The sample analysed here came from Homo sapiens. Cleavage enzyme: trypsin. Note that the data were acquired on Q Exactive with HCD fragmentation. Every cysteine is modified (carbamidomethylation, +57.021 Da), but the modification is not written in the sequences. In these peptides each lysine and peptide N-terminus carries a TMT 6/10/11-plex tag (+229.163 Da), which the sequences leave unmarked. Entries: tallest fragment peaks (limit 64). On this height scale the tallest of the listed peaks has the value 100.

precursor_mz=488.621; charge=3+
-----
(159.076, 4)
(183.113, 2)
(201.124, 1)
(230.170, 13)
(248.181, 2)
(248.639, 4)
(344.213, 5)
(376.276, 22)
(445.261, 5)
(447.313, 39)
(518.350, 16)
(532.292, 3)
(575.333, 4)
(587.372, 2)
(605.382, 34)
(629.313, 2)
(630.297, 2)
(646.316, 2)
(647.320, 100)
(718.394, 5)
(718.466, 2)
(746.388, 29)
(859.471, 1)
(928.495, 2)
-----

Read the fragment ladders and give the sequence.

A neutral mass of 1462.841 Da follows from the precursor at m/z 488.621 with charge 3+.

Starting from water plus a proton (19.018), the y series reads from the C-terminus:
y1 376.276: +357.258 = K(+229.16)
y2 447.313: +71.037 = A
y3 518.350: +71.037 = A
y4 605.382: +87.032 = S
y5 718.466: +113.084 = L/I
Remaining mass between the last y ion and MH+: 745.38 = a gap (residues unknown)

Take a proton (1.007) as the start and read the b series from the N-terminus:
b1 344.213: +343.206 = N with the terminal +229.16
b2 445.261: +101.048 = T
b3 532.292: +87.031 = S
b4 647.320: +115.028 = D
b5 746.388: +99.068 = V
b6 859.471: +113.083 = L/I

The matched peptide is NTSDVISAAK, calculated mass 1462.840 Da. These steps cannot tell L from I.

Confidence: high, 99%
Labelled peaks:
internal SA	159.076
internal IS-H2O	183.113
internal IS	201.124
cleaved tag	230.170
b1	344.213
y1	376.276
b2	445.261
y2	447.313
y3	518.350
b3	532.292
y4-H2O	587.372
y4	605.382
b4-H2O	629.313
b4-NH3	630.297
b4	647.320
a5	718.394
y5	718.466
b5	746.388
b6	859.471
b7-H2O	928.495